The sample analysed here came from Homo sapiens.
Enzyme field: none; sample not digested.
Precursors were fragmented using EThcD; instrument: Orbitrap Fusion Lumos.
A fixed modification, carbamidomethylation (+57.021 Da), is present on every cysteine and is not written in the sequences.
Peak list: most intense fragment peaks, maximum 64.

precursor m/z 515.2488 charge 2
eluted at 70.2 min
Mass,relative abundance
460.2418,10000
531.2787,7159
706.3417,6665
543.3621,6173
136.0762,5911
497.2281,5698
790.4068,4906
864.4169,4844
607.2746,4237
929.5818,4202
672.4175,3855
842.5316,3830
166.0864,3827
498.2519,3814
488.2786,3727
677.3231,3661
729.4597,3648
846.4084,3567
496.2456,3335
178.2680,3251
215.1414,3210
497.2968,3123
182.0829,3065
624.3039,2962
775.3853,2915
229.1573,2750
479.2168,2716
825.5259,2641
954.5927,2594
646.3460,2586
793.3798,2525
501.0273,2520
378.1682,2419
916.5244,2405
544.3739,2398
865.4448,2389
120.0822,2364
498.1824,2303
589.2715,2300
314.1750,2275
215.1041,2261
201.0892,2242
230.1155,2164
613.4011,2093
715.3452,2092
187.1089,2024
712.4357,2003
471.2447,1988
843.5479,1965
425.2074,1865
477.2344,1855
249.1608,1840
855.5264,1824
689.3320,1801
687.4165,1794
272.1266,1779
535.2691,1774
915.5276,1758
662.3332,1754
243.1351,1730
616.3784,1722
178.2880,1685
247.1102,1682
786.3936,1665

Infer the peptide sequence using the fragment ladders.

Charge 2+ and m/z 515.2488 put the neutral mass of the precursor at 1028.483 Da.

Reading the b ions from the N-terminus, with a proton (1.007) as the start:
b2 215.1041: +214.0968 = a mass that would fit D + V
b3 378.1682: +163.0641 = Y
b4 479.2168: +101.0486 = T
b5 607.2746: +128.0578 = Q
b6 706.3417: +99.0671 = V
b7 793.3798: +87.0381 = S
b8 864.4169: +71.0371 = A
MH+ - H2O - last b ion: 147.06 = F

Together the steps give <214.0968>YTQVSAF, with each open stretch written as its mass.

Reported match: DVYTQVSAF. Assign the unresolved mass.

214.0968: DV, 214.095 by calculation
Calculated mass 1028.481 Da; observed 1028.483 Da.

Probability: 0.99
Matched peaks: 166.0864 = y(1) +F | 535.2691 = z(5) | 215.1041 = b(2) +DV | 378.1682 = b(3) +Y | 479.2168 = b(4) +T | 607.2746 = b(5) +Q | 706.3417 = b(6) +V | 793.3798 = b(7) +S | 864.4169 = b(8) +A | 496.2456 = c(4) | 624.3039 = c(5) +Q | 589.2715 = b(5)-H2O | 846.4084 = b(8)-H2O | 187.1089 = a(2) | 120.0822 = imm. F | 136.0762 = imm. Y